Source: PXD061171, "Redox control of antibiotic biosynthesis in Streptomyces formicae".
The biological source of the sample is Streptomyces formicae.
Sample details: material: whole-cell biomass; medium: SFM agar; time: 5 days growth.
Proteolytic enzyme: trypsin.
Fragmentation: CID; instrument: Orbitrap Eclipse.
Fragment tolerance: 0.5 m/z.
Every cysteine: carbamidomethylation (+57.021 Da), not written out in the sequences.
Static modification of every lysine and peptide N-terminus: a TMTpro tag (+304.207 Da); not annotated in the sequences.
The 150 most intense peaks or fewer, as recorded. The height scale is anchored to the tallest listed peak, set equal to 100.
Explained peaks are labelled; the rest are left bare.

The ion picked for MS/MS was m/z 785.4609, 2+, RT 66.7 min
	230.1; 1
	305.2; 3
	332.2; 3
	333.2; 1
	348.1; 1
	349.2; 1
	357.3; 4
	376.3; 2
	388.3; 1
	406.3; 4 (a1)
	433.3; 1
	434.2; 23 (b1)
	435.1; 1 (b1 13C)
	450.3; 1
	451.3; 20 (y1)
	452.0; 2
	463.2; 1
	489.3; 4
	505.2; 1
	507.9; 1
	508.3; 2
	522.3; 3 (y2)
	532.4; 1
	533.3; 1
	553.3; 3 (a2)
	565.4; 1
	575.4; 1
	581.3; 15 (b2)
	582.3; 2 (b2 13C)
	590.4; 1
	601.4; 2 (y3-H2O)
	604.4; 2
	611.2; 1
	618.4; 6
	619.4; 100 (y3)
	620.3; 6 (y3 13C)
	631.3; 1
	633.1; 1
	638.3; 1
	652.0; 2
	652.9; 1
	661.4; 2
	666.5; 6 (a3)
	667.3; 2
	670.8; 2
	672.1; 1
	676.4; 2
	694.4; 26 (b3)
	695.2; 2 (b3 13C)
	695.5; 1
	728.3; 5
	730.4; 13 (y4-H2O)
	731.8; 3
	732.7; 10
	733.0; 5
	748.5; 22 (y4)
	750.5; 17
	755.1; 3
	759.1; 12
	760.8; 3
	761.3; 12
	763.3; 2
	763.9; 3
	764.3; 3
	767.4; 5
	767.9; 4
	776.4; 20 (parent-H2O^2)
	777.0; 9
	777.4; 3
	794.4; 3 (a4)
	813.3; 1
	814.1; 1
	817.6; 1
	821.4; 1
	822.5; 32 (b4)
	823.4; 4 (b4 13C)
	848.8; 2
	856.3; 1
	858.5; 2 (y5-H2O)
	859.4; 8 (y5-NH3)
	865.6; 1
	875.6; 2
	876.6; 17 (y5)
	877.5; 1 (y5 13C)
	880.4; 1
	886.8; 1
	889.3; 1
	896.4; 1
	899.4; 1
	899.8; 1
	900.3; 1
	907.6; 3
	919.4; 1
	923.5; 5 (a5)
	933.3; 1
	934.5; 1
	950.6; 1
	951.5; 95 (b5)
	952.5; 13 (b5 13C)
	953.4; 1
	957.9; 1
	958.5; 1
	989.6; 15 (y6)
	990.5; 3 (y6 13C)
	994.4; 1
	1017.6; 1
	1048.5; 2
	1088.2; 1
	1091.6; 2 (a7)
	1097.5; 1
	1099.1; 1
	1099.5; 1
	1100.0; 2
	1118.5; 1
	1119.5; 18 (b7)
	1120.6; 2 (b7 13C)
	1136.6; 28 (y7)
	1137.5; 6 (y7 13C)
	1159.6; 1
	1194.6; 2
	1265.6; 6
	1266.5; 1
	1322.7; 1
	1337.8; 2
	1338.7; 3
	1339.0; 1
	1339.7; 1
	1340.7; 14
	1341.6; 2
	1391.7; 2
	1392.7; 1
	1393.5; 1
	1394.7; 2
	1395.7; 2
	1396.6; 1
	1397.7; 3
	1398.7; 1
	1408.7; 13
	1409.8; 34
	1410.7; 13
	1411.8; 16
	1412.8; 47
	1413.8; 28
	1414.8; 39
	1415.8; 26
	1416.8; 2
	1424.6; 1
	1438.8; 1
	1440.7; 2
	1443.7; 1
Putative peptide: EFLQEPAK
Match probability: 0.99
Close rivals: none in contention
Calculated mass: 1568.9059 Da; Share of listed intensity explained: 53%; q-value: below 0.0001; Protein match: ATP-dependent zinc metalloprotease FtsH (ftsH, A0ABY3WJ13); Position in protein: 188-195; Organism: Streptomyces formicae; Measured neutral mass: 1568.907 Da; Order not fixed by the main ion series: none